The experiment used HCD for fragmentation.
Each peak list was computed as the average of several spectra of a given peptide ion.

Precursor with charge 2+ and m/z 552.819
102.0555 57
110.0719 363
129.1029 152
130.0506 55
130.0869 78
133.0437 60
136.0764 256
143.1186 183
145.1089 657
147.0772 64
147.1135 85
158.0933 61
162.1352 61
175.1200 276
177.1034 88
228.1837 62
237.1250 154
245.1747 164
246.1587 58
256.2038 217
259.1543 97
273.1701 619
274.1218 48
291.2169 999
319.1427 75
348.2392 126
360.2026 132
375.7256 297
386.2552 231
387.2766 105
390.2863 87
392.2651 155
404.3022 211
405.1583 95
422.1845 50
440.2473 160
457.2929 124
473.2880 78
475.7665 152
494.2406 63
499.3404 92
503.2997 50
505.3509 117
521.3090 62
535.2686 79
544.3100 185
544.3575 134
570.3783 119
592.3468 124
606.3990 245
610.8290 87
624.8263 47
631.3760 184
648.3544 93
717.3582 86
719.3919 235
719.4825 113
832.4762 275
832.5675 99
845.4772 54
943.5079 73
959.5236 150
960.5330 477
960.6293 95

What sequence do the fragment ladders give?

Neutral precursor mass: 1103.623 Da, from m/z 552.819 at charge 2+.

y ladder, starting at 19.018 for water plus a proton, read from the C-terminus:
y1 175.1200: +156.1022 = R
y ion 422.1845: +247.0645 = a gap, not read here
y ion 535.2686: +113.0841 = L/I
y ion 648.3544: +113.0858 = L/I
y ion 719.3919: +71.0375 = A
y ion 832.4762: +113.0843 = L/I
Between the last y ion and the whole peptide (MH+): 272.15 = Q with the terminal +144.10

From a start of one proton (1.007), the b ions read from the N-terminal end:
b1 273.1701: +272.1628 = Q with the terminal +144.10
b2 386.2552: +113.0851 = L/I
b3 457.2929: +71.0377 = A
b4 570.3783: +113.0854 = L/I

That gives (itraq4)-QLALL<gap 247.0645>R; these steps do not settle the rest. Read L as L or I.

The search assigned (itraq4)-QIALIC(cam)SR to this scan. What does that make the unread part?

C(cam)S weighs 247.063, for the gap of 247.0645.
Calculated mass 1103.624 Da; observed 1103.623 Da.

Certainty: almost certain
What each peak is:
immonium C(cam)	133.0437
cleaved tag	145.1089
y1-NH3	158.0933
y1	175.1200
a1	245.1747
b1	273.1701
y6^2	360.2026
b2	386.2552
y3-NH3	405.1583
y3	422.1845
b3	457.2929
y4	535.2686
prec-NH3^2	544.3100
b4	570.3783
y5	648.3544
y6	719.3919
y7	832.4762